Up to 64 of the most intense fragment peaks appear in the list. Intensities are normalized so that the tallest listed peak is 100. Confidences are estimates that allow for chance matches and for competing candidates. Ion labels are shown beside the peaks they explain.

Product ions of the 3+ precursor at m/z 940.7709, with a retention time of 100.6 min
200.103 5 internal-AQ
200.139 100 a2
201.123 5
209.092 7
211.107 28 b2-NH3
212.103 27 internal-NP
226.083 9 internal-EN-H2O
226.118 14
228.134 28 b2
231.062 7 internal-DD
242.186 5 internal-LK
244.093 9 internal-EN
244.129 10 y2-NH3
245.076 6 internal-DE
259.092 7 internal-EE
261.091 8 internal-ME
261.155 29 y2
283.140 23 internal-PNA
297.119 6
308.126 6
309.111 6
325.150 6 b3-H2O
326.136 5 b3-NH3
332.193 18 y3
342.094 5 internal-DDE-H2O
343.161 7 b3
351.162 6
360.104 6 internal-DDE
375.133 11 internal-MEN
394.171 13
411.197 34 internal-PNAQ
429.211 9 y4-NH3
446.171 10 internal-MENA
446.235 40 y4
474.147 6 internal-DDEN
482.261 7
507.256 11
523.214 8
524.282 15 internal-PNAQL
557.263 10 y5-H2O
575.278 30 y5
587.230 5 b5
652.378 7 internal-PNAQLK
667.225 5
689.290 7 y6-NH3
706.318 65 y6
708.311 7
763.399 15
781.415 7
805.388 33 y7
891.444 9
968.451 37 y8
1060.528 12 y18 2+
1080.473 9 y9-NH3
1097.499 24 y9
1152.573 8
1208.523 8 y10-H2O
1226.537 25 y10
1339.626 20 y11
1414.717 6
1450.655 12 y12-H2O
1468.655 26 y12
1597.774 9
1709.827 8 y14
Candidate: NLDDENPNAQLKELEEYVMENANK, 0.99
Elemental formula: C118H186N32O46S
Explained intensity: 84%
Cleavages seen: 16 of 23
Source protein: Fumarate hydratase class I (BG04_2678, A0A0B6ASM6)
Position in protein: 215-238
Species: Priestia megaterium
Neutral mass: 2819.291 Da

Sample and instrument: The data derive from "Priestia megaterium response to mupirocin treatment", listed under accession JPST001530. The sample under study is from Priestia megaterium NBRC 15308 = ATCC 14581. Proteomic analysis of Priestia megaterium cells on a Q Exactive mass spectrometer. Recorded for this sample: strain: NBRC 15308 (ATCC 14581). The protease used was trypsin. Spectra were acquired on Q Exactive.